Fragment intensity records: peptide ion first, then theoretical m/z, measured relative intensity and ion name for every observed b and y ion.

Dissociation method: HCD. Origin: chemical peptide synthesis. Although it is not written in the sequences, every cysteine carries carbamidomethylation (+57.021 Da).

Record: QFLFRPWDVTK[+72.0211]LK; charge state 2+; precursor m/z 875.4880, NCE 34
pic 147.113 / 0.63 [y1]
pic 260.197 / 0.63 [y2]
pic 276.134 / 0.27 [b2]
pic 389.218 / 0.17 [b3]
pic 460.313 / 0.32 [y3]
pic 536.287 / 0.05 [b4]
pic 561.361 / 0.18 [y4]
pic 595.311 / 0.04 [b9²⁺]
pic 660.429 / 0.25 [y5]
pic 692.388 / 0.22 [b5]
pic 775.456 / 0.04 [y6]
pic 802.435 / 0.04 [b12²⁺]
pic 975.520 / 0.08 [b7]
pic 1058.588 / 0.21 [y8]
pic 1090.547 / 1.00 [b8]
pic 1189.615 / 0.20 [b9]
pic 1214.689 / 0.07 [y9]
pic 1290.663 / 0.78 [b10]
pic 1361.758 / 0.06 [y10]
pic 1490.779 / 0.31 [b11]
pic 1603.863 / 0.14 [b12]
pic 1621.910 / 0.08 [y12]

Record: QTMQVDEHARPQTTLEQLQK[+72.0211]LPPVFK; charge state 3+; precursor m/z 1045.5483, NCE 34
pic 147.113 / 0.09 [y1]
pic 197.128 / 0.04 [y3²⁺]
pic 230.114 / 0.09 [b2]
pic 294.181 / 0.29 [y2]
pic 361.154 / 0.07 [b3]
pic 489.213 / 0.03 [b4]
pic 490.302 / 0.16 [y4]
pic 587.355 / 1.00 [y5]
pic 700.439 / 0.07 [y6]
pic 900.555 / 0.04 [y7]
pic 933.444 / 0.03 [b16²⁺]
pic 997.473 / 0.03 [b17²⁺]
pic 1028.614 / 0.06 [y8]
pic 1054.016 / 0.03 [b18²⁺]
pic 1118.045 / 0.06 [b19²⁺]
pic 1152.147 / 0.03 [y19²⁺]
pic 1196.548 / 0.03 [b10]
pic 1274.645 / 0.09 [b21²⁺]
pic 1494.766 / 0.05 [b25²⁺]

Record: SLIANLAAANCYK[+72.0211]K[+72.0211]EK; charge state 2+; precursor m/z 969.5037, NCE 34
pic 147.113 / 0.15 [y1]
pic 201.123 / 1.00 [b2]
pic 276.155 / 0.10 [y2]
pic 314.207 / 0.70 [b3]
pic 385.245 / 0.20 [b4]
pic 476.271 / 0.63 [y3]
pic 499.287 / 0.10 [b5]
pic 612.372 / 0.20 [b6]
pic 676.388 / 0.46 [y4]
pic 839.451 / 0.24 [y5]

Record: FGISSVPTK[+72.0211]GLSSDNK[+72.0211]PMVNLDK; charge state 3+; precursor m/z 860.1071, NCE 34
pic 147.113 / 0.15 [y1]
pic 205.097 / 0.10 [b2]
pic 262.140 / 0.23 [y2]
pic 318.181 / 0.06 [b3]
pic 360.191 / 0.02 [y6²⁺]
pic 375.224 / 0.09 [y3]
pic 405.213 / 0.06 [b4]
pic 408.718 / 0.04 [y7²⁺]
pic 489.267 / 0.38 [y4]
pic 492.245 / 0.03 [b5]
pic 588.335 / 0.20 [y5]
pic 591.314 / 0.04 [b6]
pic 719.376 / 0.08 [y6]
pic 789.414 / 0.02 [b8]
pic 816.428 / 1.00 [y7]
pic 1016.544 / 0.09 [y8]
pic 1130.587 / 0.05 [y9]
pic 1245.614 / 0.05 [y10]
pic 1332.646 / 0.07 [y11]
pic 1419.678 / 0.10 [y12]
pic 1448.727 / 0.04 [b14]
pic 1589.784 / 0.05 [y14]

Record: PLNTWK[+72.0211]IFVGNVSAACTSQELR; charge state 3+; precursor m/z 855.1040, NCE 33
pic 175.119 / 0.48 [y1]
pic 211.144 / 0.17 [b2]
pic 288.203 / 0.41 [y2]
pic 325.187 / 0.39 [b3]
pic 406.719 / 0.29 [b6²⁺]
pic 417.246 / 0.28 [y3]
pic 426.235 / 0.33 [b4]
pic 463.261 / 0.20 [b7²⁺]
pic 536.795 / 0.18 [b8²⁺]
pic 545.304 / 0.24 [y4]
pic 612.314 / 0.24 [b5]
pic 614.840 / 0.06 [b10²⁺]
pic 632.336 / 0.41 [y5]
pic 721.396 / 0.29 [b12²⁺]
pic 733.384 / 0.71 [y6]
pic 812.430 / 0.77 [b6]
pic 925.514 / 1.00 [b7]
pic 1072.583 / 0.58 [b8]
pic 1171.651 / 0.22 [b9]
pic 1228.672 / 0.15 [b10]
pic 1342.715 / 0.11 [b11]
pic 1392.654 / 0.12 [y13]

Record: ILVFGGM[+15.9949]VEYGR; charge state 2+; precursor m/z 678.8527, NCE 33
pic 175.119 / 0.19 [y1]
pic 227.175 / 1.00 [b2]
pic 232.140 / 0.07 [y2]
pic 326.244 / 0.13 [b3]
pic 395.204 / 0.13 [y3]
pic 516.234 / 0.10 [y9²⁺]
pic 524.246 / 0.10 [y4]
pic 623.315 / 0.63 [y5]
pic 827.372 / 0.12 [y7]
pic 884.393 / 0.49 [y8]
pic 1031.462 / 0.44 [y9]
pic 1130.530 / 0.24 [y10]
pic 1243.614 / 0.04 [y11]

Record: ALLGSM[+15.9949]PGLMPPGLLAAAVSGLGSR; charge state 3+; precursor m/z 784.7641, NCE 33
pic 175.119 / 0.15 [y1]
pic 185.128 / 0.24 [b2]
pic 262.151 / 0.06 [y2]
pic 298.213 / 0.06 [b3]
pic 319.172 / 0.18 [y3]
pic 355.234 / 0.06 [b4]
pic 432.257 / 0.10 [y4]
pic 442.266 / 0.06 [b5]
pic 489.278 / 0.63 [y5]
pic 576.310 / 0.92 [y6]
pic 589.301 / 0.14 [b6]
pic 634.870 / 0.06 [y14²⁺]
pic 675.378 / 0.76 [y7]
pic 683.396 / 1.00 [y15²⁺]
pic 743.376 / 0.03 [b8]
pic 746.416 / 0.94 [y8]
pic 817.453 / 0.92 [y9]
pic 856.460 / 0.19 [b9]
pic 882.495 / 0.02 [y19²⁺]
pic 888.490 / 1.00 [y10]
pic 987.500 / 0.63 [b10]
pic 1001.574 / 0.39 [y11]
pic 1084.553 / 0.03 [b11]
pic 1114.658 / 0.04 [y12]
pic 1171.679 / 0.09 [y13]
pic 1238.627 / 0.20 [b13]
pic 1268.732 / 0.24 [y14]
pic 1351.711 / 0.17 [b14]
pic 1365.785 / 0.31 [y15]

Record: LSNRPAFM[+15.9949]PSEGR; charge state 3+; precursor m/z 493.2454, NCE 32
pic 175.119 / 1.00 [y1]
pic 201.123 / 0.18 [b2]
pic 232.140 / 0.09 [y2]
pic 236.137 / 0.01 [b4²⁺]
pic 273.138 / 0.16 [y5²⁺]
pic 315.166 / 0.02 [b3]
pic 346.655 / 0.09 [y6²⁺]
pic 393.716 / 0.01 [b7²⁺]
pic 448.215 / 0.15 [y4]
pic 471.267 / 0.51 [b4]
pic 504.234 / 0.05 [y9²⁺]
pic 515.761 / 0.01 [b9²⁺]
pic 545.268 / 0.62 [y5]
pic 559.277 / 0.01 [b10²⁺]
pic 568.320 / 0.04 [b5]
pic 639.306 / 0.30 [y11²⁺]
pic 682.822 / 0.33 [y12²⁺]
pic 692.303 / 0.03 [y6]
pic 786.426 / 0.22 [b7]
pic 933.461 / 0.02 [b8]

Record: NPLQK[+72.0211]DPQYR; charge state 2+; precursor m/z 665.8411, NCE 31
pic 175.119 / 1.00 [y1]
pic 212.103 / 0.25 [b2]
pic 325.187 / 0.33 [b3]
pic 338.182 / 0.08 [y2]
pic 439.722 / 0.04 [y6²⁺]
pic 453.246 / 0.04 [b4]
pic 466.241 / 0.03 [y3]
pic 503.751 / 0.03 [y7²⁺]
pic 563.294 / 0.87 [y4]
pic 578.785 / 0.02 [b9²⁺]
pic 608.820 / 0.02 [y9²⁺]
pic 768.389 / 0.02 [b6]
pic 878.437 / 0.12 [y6]
pic 1006.495 / 0.24 [y7]
pic 1119.579 / 0.04 [y8]
pic 1156.563 / 0.01 [b9]

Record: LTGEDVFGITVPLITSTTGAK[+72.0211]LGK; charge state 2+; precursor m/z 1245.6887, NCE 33
pic 147.113 / 0.03 [y1]
pic 204.134 / 0.06 [y2]
pic 215.139 / 0.07 [b2]
pic 317.218 / 0.07 [y3]
pic 516.230 / 0.16 [b5]
pic 517.334 / 0.18 [y4]
pic 588.372 / 0.06 [y5]
pic 615.298 / 0.12 [b6]
pic 645.393 / 0.18 [y6]
pic 746.441 / 0.15 [y7]
pic 762.367 / 0.04 [b7]
pic 819.388 / 0.07 [b8]
pic 847.488 / 0.09 [y8]
pic 934.520 / 0.14 [y9]
pic 1035.568 / 0.23 [y10]
pic 1148.652 / 0.09 [y11]
pic 1358.789 / 1.00 [y13]
pic 1457.857 / 0.09 [y14]
pic 1558.905 / 0.27 [y15]
pic 1671.989 / 0.04 [y16]
pic 1729.011 / 0.15 [y17]
pic 1876.079 / 0.06 [y18]

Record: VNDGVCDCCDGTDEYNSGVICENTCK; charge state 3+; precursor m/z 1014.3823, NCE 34
pic 147.113 / 0.25 [y1]
pic 214.119 / 0.27 [b2]
pic 307.143 / 0.33 [y2]
pic 329.146 / 0.48 [b3]
pic 386.167 / 0.36 [b4]
pic 408.191 / 0.35 [y3]
pic 485.235 / 0.16 [b5]
pic 522.234 / 0.35 [y4]
pic 651.277 / 0.40 [y5]
pic 811.307 / 1.00 [y6]
pic 924.391 / 0.86 [y7]
pic 1080.481 / 0.28 [y9]
pic 1167.513 / 0.16 [y10]

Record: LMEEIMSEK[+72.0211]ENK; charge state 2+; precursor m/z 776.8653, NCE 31
pic 147.113 / 0.15 [y1]
pic 245.132 / 0.73 [b2]
pic 261.156 / 0.29 [y2]
pic 374.174 / 0.35 [b3]
pic 390.198 / 0.14 [y3]
pic 403.698 / 0.01 [y6²⁺]
pic 503.217 / 0.49 [b4]
pic 525.760 / 0.01 [y8²⁺]
pic 582.270 / 0.01 [b9²⁺]
pic 590.314 / 0.36 [y4]
pic 616.301 / 0.07 [b5]
pic 719.357 / 0.17 [y5]
pic 747.342 / 0.03 [b6]
pic 806.389 / 0.82 [y6]
pic 834.374 / 0.01 [b7]
pic 937.430 / 1.00 [y7]
pic 963.416 / 0.01 [b8]
pic 1050.514 / 0.41 [y8]
pic 1179.556 / 0.32 [y9]
pic 1292.575 / 0.01 [b10]
pic 1308.599 / 0.43 [y10]
pic 1439.639 / 0.07 [y11]